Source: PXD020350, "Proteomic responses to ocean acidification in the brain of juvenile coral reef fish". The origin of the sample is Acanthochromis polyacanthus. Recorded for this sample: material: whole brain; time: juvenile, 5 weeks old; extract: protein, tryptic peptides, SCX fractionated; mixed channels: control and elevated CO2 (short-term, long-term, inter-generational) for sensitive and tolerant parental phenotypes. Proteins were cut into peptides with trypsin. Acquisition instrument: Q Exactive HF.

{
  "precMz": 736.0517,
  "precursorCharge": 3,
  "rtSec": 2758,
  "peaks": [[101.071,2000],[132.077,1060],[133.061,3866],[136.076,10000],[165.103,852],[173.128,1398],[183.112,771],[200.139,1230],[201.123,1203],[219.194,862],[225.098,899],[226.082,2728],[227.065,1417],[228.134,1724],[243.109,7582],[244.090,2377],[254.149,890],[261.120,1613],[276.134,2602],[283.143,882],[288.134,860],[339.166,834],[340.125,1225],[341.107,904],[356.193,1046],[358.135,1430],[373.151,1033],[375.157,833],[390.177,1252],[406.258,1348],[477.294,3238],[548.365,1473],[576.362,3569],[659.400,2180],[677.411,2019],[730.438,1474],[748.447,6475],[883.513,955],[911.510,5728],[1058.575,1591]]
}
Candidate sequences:
#1 (itraq8)-TAVTAYFQNLFASLNQN: secure, 99%
Modified residues: an iTRAQ 8-plex tag on the N-terminus
Molecular formula: C93[13C]7H152N25[15N]O30
Error: -1.8 ppm
Bonds covered: 10 of 16
From protein: Apolipoprotein A-I-1-like (A0A3Q1F658)
Residues: 218-234
Observed mass: 2205.133 Da
Order not fixed by the main ion series: Q8-L14
Peak assignments: 101.071 (immonium Q), 133.061 (y_1), 136.076 (immonium Y), 173.128 (int(VT-28)), 183.112 (int(VT-18)), 200.139 (int(NL-28)), 201.123 (int(VT)), 228.134 (int(NL)), 243.109 (y_2-18), 244.090 (y_2-17), 261.120 (y_2), 276.134 (int(FQ)), 356.193 (int(QNL)), 358.135 (y_3-17), 375.157 (y_3), 390.177 (int(FQN)), 406.258 (b_1), 477.294 (b_2), 548.365 (a_3), 576.362 (b_3), 659.400 (b_4-18), 677.411 (b_4), 730.438 (b_5-18), 748.447 (b_5), 883.513 (a_6), 911.510 (b_6), 1058.575 (b_7)